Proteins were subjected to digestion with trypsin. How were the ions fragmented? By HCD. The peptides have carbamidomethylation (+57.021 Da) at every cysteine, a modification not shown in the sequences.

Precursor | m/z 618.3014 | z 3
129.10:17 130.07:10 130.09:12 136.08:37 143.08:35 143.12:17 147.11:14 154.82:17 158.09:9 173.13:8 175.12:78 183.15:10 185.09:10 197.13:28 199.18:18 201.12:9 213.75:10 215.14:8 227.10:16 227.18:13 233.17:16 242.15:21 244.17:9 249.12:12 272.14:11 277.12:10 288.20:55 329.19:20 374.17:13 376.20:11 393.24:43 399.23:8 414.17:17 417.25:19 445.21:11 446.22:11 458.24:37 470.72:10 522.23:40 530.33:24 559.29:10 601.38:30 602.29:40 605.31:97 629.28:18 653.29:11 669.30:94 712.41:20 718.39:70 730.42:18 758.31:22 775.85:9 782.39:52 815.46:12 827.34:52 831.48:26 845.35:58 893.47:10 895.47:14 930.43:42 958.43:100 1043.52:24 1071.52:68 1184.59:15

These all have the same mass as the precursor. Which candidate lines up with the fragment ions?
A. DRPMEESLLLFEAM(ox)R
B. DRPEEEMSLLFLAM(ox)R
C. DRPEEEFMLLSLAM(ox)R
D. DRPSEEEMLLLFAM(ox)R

Option: A; peptide: DRPMEESLLLFEAM(ox)R.

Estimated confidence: firm
Annotation: 158.09 [y1-NH3]; 175.12 [y1]; 272.14 [b2]; 329.19 [y3-CH4SO]; 414.17 [b7-H2O(2+)]; 458.24 [y4-CH4SO]; 470.72 [b8-H2O(2+)]; 522.23 [y4]; 605.31 [y5-CH4SO]; 629.28 [b5]; 669.30 [y5]; 718.39 [y6-CH4SO]; 758.31 [b6]; 782.39 [y6]; 827.34 [b7-H2O]; 831.48 [y7-CH4SO]; 845.35 [b7]; 895.47 [y7]; 930.43 [a8]; 958.43 [b8]; 1043.52 [a9]; 1071.52 [b9]; 1184.59 [b10]